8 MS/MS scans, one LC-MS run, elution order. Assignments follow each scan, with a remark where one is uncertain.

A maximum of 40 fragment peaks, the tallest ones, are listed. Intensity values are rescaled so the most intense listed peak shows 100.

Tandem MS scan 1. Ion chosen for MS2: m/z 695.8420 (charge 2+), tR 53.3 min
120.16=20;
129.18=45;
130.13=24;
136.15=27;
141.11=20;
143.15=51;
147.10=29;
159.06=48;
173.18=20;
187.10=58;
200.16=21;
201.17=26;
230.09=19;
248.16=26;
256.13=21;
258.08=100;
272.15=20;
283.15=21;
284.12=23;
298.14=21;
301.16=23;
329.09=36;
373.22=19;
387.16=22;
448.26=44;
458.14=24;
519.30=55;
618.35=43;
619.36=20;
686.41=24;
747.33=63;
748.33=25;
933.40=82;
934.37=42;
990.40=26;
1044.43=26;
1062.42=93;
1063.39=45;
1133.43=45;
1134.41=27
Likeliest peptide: ADAAEE(+57.02)EVASLTK
Est. probability: 65%
Could also be: ADAAEEE(+57.02)VASLTK - 5%; anything else - 30%
Precursor neutral mass: 1389.669 Da
Peaks accounted for under the best match: b3 at 258.08; y9 at 1062.42; y8 at 933.40; y7 at 747.33; b2 at 187.10; y5 at 519.30; a2 at 159.06; y9 iso1 at 1063.39; y10 at 1133.43; y4 at 448.26; y6 at 618.35; y8 iso1 at 934.37; b4 at 329.09; y1 at 147.10; y10 iso1 at 1134.41; y9-H2O at 1044.43; y2 at 248.16; y7 iso1 at 748.33; b5 at 458.14; a4 at 301.16; y6 iso1 at 619.36; a3 at 230.09

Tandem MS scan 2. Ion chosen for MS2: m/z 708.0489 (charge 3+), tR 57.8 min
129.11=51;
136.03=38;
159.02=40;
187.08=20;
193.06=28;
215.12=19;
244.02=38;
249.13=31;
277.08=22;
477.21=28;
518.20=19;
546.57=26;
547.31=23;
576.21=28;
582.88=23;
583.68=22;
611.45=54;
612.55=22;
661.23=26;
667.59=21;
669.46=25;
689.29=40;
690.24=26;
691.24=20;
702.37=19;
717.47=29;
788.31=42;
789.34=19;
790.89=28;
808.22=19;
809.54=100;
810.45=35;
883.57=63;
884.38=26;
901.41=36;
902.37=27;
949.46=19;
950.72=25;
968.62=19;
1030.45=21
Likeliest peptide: DAGLGKNEIH(+57.02)EIVLVGGSTR
Est. probability: 60%
Could also be: DAGLGKNEIHE(+57.02)IVLVGGSTR - 10%; anything else - 30%
Precursor neutral mass: 2121.125 Da
Peaks accounted for under the best match: y16^2 at 883.57; b11^2 at 611.45; y8 at 788.31; y7 at 689.29; a2 at 159.02; b3 at 244.02; y9 at 901.41; b13^2 at 717.47; y5 at 477.21; y6 at 576.21; y14^2 at 790.89; b10^2 at 546.57; y12^2 at 669.46; b12^2 at 667.59; y10 at 1030.45; b2 at 187.08; y18^2 at 968.62; y8 iso1 at 789.34

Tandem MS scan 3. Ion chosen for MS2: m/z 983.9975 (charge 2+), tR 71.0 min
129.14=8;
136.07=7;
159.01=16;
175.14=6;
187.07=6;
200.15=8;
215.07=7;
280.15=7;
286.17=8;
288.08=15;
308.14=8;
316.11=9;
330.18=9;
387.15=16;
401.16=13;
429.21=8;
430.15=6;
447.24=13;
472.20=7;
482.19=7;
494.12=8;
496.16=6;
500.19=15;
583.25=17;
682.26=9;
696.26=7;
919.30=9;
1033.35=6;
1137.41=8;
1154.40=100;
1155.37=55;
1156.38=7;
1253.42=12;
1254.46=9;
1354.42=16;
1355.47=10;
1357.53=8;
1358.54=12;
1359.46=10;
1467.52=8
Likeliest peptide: none found
Precursor neutral mass: 1965.980 Da

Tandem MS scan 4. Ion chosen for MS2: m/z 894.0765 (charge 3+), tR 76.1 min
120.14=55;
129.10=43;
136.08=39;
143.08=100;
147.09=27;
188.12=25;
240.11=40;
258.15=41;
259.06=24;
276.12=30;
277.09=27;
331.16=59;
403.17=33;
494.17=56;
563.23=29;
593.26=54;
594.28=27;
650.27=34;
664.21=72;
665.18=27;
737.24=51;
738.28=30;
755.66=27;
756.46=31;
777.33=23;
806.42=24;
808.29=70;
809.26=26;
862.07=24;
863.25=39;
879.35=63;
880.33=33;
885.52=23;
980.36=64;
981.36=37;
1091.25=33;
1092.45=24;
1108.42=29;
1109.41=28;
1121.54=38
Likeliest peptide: (+57.02)-LC(+57.02)YVALDFEQEM(+15.99)QTAASSSSLEK
Est. probability: 90%
Could also be: none
Precursor error: +1.2 ppm
Explained intensity: 69%
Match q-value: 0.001
Precursor neutral mass: 2679.208 Da
Peaks accounted for: a1 at 143.08; b5 at 664.21; y8 at 808.29; y10 at 980.36; y9 at 879.35; b2 at 331.16; b3 at 494.17; immonium F at 120.14; b4 at 593.26; y7 at 737.24; y1-H2O at 129.10; immonium Y at 136.08; y10 iso1 at 981.36; y6 at 650.27; y9 iso1 at 880.33; y2 at 276.12; y7 iso1 at 738.28; y11 at 1108.42; y5 at 563.23; b5 iso1 at 665.18; y1 at 147.09; b4 iso1 at 594.28; y8 iso1 at 809.26; b6 at 777.33

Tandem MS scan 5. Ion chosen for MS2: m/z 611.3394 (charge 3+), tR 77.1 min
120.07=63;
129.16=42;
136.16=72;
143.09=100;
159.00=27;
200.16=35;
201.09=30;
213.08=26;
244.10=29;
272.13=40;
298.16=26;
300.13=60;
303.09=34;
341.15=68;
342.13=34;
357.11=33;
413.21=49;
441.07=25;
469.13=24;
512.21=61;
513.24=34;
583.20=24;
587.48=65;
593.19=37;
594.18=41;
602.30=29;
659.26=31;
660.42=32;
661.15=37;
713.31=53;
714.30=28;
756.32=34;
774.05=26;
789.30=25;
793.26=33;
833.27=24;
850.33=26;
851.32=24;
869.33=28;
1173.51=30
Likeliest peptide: (+57.02)-IEIVFPAEYPFKPPK
Est. probability: 60%
Could also be: IE(+57.02)IVFPAEYPFKPPK - 15%; anything else - 25%
Precursor neutral mass: 1830.996 Da
Peaks accounted for under the best match: a1 at 143.09; immonium Y at 136.16; y3 at 341.15; y10^2 at 587.48; immonium F at 120.07; b4 at 512.21; b2 at 300.13; y6 at 713.31; b3 at 413.21; a2 at 272.13; y11^2 at 661.15; b6 at 756.32; y6^2 at 357.11; b5 at 659.26; y10 at 1173.51; y2 at 244.10; y6 iso1 at 714.30; y11^3 at 441.07; y4 at 469.13

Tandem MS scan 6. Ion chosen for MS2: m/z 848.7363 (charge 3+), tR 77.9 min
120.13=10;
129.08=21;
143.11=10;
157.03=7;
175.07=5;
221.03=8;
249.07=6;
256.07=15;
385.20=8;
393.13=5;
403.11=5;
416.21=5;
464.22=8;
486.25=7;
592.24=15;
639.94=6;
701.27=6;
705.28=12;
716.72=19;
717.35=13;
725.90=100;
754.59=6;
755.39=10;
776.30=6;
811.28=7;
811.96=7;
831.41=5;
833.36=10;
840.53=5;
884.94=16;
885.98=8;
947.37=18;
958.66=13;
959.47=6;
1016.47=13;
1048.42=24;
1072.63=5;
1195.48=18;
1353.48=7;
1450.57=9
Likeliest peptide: GVEDLDFFIGD(+57.02)EAVDRPNYSTK
Est. probability: 15%
Could also be: GVEDLDFFIGDEAVD(+57.02)RPNYSTK - 10%; GVEDLDFFIGDE(+57.02)AVDRPNYSTK - 10%; anything else - 65%
Precursor neutral mass: 2543.187 Da
Peaks accounted for under the best match: y12^2 at 725.90; a2 or y1-H2O at 129.08; y15^2 at 884.94; y17^2 at 1016.47; y16^2 at 958.66; y12-H2O^2 at 717.35; immonium F at 120.13; y14^2 at 811.28; a5 at 486.25; b2 at 157.03; b7 at 776.30; y18^2 at 1072.63; b15^2 at 840.53; b15-H2O^2 at 831.41

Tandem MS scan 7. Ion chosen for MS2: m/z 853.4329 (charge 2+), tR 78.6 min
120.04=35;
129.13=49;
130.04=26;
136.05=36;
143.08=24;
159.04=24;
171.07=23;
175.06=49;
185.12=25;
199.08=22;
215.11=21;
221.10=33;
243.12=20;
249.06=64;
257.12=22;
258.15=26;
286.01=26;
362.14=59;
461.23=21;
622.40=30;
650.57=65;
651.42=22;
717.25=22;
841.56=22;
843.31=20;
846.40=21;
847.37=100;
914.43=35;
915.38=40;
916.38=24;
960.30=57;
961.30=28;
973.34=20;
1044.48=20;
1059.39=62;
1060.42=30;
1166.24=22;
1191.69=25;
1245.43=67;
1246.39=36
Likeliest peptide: TFLVWVNEE(+57.02)DQLR
Est. probability: 35%
Could also be: TFLVWVNEED(+57.02)QLR - 35%; anything else - 30%
Precursor neutral mass: 1704.851 Da
Peaks accounted for under the best match: y9 at 1245.43; b2 at 249.06; y8 at 1059.39; b3 at 362.14; y7 at 960.30; y1 at 175.06; y9 iso1 at 1246.39; immonium F at 120.04; a2 at 221.10; y8 iso1 at 1060.42; y7 iso1 at 961.30; immonium W at 159.04; y5 at 717.25; b4 at 461.23; y6 at 846.40; b7-NH3 at 843.31

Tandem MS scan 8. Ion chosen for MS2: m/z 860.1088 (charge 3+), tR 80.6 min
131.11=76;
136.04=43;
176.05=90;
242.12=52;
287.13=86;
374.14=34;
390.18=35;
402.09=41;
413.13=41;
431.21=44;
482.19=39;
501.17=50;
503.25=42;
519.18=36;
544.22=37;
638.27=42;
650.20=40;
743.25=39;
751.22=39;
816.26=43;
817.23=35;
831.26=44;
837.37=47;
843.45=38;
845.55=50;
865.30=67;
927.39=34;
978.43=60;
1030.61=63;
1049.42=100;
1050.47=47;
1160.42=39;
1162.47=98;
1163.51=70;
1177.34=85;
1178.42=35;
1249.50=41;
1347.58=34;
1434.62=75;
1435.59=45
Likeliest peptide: (+57.02)-TC(+57.02)TVLQAIEQQSPDIAQGVHIGR
Est. probability: 35%
Could also be: anything else - 65%
Precursor neutral mass: 2577.305 Da
Peaks accounted for: b19^2 at 1049.42; y11 at 1162.47; y11 iso1 at 1163.51; y19^2 at 1030.61; y8 at 837.37; b7 at 831.26; y6 at 638.27; y12 at 1249.50; b6-NH3 at 743.25; y4 at 482.19; b4 at 519.18

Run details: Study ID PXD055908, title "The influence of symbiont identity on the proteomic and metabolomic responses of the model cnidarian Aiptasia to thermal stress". The material is from Exaiptasia diaphana. Sample details: material: host tissue fraction (symbionts removed). Cleavage enzyme: trypsin. Mass spectrometer Orbitrap Fusion Lumos, fragmentation HCD. Fragment masses are of low resolution, good to about 0.5 m/z.